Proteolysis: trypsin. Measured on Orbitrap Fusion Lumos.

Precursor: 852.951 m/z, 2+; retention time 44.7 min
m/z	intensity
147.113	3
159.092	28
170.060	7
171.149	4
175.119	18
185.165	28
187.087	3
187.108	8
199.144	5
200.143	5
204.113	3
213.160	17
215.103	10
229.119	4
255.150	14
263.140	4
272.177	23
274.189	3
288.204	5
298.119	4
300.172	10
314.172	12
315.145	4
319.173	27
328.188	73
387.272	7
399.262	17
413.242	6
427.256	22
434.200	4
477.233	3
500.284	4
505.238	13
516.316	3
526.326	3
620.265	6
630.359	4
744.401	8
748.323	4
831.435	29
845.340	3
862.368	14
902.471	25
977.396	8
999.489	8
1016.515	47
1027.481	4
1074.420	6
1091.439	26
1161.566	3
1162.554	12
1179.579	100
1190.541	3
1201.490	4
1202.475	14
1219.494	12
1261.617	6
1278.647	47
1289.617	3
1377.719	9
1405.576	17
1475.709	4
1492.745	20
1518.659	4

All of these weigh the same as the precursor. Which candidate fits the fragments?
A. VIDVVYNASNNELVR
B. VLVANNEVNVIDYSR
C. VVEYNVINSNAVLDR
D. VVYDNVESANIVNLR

The answer is A, VIDVVYNASNNELVR. Matched b and y ions: 17 for A, 3 for B, 4 for C and 4 for D.

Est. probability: 99%
Peak labels: 171.15 int. VV-CO; 175.12 y1; 185.17 a2; 187.11 int. DV-CO; 199.14 int. VV; 213.16 b2; 215.10 int. DV; 229.12 int. ID; 263.14 int. VY; 274.19 y2; 314.17 int. DVV; 328.19 b3; 387.27 y3; 399.26 a4; 427.26 b4; 477.23 int. DVVY; 516.32 y4; 526.33 b5; 630.36 y5; 744.40 y6; 831.44 y7; 902.47 y8; 999.49 y9-NH3; 1016.52 y9; 1161.57 y10-H2O; 1162.55 y10-NH3; 1179.58 y10; 1261.62 y11-NH3; 1278.65 y11; 1377.72 y12; 1475.71 y13-NH3; 1492.75 y13